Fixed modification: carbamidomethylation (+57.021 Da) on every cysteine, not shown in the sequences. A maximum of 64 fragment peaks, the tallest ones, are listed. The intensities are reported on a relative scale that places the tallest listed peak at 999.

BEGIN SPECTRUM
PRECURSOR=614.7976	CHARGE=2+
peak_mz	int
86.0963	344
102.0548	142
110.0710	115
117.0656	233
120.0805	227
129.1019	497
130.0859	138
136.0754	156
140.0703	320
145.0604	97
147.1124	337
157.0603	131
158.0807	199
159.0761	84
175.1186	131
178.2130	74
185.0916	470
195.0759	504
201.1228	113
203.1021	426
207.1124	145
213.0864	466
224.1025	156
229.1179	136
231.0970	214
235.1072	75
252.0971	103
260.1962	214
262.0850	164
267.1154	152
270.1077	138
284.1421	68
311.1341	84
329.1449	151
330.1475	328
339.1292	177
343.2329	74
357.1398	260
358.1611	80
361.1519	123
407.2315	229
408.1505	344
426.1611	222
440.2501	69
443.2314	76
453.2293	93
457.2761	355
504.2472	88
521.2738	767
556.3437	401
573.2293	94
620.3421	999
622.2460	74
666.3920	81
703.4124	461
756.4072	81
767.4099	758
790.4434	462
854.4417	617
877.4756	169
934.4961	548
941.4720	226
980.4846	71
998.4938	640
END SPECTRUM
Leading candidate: ETGSSFVNM(+15.99)IK
Estimated confidence: secure, 99%
Modified residues: oxidation on M9
Precursor mass error: +0.1 ppm
Residues the ladder does not order: E1-T2
Matched peaks: 86.10 immonium L/I, 102.05 a1, 117.07 GS-CO internal, 120.08 immonium F, 129.10 y1-H2O, 130.09 y1-NH3, 145.06 GS internal, 147.11 y1, 159.08 TG internal, 203.10 a2, 207.11 SF-CO internal, 213.09 b2-H2O, 231.10 b2, 235.11 SF internal, 260.20 y2, 262.09 NM(+15.99) internal, 270.11 b3-H2O, 343.23 y3-CH4SO, 357.14 b4-H2O, 361.15 VNM(+15.99) internal, 407.23 y3, 457.28 y4-CH4SO, 504.25 y4-NH3, 521.27 y4, 556.34 y5-CH4SO, 620.34 y5, 703.41 y6-CH4SO, 767.41 y6, 790.44 y7-CH4SO, 854.44 y7, 877.48 y8-CH4SO, 934.50 y9-CH4SO, 941.47 y8, 980.48 y9-H2O, 998.49 y9

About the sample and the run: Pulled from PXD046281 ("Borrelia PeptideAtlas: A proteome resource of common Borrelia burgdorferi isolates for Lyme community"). The specimen is from Borreliella burgdorferi. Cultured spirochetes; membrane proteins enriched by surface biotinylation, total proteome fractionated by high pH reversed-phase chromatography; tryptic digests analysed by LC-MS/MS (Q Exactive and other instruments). Sample conditions: run type: fraction series; strain: B31-5A4; extract: total proteome, high pH reversed-phase fractionation; fraction: fraction 3.